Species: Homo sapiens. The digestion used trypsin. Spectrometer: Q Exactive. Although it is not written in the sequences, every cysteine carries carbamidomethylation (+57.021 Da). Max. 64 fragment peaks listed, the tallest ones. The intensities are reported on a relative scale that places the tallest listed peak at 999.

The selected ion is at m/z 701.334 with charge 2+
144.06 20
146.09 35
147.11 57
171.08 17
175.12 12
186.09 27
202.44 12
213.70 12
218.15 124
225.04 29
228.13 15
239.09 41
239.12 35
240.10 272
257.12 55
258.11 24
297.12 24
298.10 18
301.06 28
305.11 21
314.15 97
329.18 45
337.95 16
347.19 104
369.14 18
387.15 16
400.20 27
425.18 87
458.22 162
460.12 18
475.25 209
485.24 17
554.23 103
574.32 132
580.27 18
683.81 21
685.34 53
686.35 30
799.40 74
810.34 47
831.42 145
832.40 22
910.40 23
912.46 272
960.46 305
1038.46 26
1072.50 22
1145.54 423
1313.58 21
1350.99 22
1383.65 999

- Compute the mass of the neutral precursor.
  1400.653 Da, found by subtracting 1.00728 from the m/z and multiplying the difference by 2.

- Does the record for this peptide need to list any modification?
  No.

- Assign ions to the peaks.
  y1 at 147.11 | y2 at 218.15 | y3 at 347.19 | y4 at 475.25 | y5 at 574.32 | y7 at 831.42 | y8 at 960.46 | y10 at 1145.54 | b2 at 257.12 | b3 at 314.15 | y3-H2O at 329.18 | y4-NH3 at 458.22 | b2-H2O at 239.12 | b2-NH3 at 240.10 | b3-NH3 at 297.12 | b4-NH3 at 425.18 | b5-NH3 at 554.23 | b7-H2O at 810.34 | internal-QG at 186.09 | internal-QV at 228.13 | internal-QE at 258.11 | internal-QEE at 387.15 | internal-EQVQ at 485.24

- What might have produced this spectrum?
  - QQGQEEQVQEAK (confidence 99%)

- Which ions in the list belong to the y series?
  y1, y2, y3, y4, y5, y7, y8 and y10.

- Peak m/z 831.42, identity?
  The ion y7 gives the peak at m/z 831.42; it corresponds to the last 7 residues (EQVQEAK), charge 1+.

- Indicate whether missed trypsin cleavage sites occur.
  Zero missed sites.

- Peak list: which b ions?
  b2 and b3.